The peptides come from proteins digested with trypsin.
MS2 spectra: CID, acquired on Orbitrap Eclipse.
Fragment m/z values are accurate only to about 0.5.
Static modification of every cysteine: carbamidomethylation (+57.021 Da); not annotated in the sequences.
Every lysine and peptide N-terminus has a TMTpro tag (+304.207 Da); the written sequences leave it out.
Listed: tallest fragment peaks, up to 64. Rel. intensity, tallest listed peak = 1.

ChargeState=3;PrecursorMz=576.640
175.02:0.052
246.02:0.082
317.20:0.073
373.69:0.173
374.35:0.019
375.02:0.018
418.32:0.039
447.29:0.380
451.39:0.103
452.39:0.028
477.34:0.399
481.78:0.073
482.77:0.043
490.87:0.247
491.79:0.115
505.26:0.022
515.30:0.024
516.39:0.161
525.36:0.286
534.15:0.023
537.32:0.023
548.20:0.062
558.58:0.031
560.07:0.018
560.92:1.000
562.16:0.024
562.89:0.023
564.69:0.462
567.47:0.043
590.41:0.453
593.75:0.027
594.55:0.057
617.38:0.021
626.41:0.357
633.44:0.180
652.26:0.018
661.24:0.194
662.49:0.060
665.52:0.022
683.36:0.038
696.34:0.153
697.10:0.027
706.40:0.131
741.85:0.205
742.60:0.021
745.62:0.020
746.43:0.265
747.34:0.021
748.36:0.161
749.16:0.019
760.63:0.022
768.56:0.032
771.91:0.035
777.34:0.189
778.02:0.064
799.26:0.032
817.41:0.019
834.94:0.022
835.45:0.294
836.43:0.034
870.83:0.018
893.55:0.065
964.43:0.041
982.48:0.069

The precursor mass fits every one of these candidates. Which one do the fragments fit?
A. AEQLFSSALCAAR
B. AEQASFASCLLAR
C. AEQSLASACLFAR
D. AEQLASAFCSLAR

A = AEQLFSSALCAAR.

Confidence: near certain
Fragment ions: y1 175.02, y2 246.02, y3 317.20, b4++ 373.69, y8++ 418.32, b5++ 447.29, y4 or a2 477.34, b6++ 490.87, b2 505.26, b7-H2O++ 525.36, y10++ 548.20, b8-H2O++ 560.92, y5 590.41, b9++ 626.41, b3 633.44, y6 661.24, b10++ 706.40, b11++ 741.85, b4 746.43, b4 iso1 747.34, y7 748.36, b12++ 777.34, y8 835.45, y8 iso1 836.43, b5 893.55, y9 982.48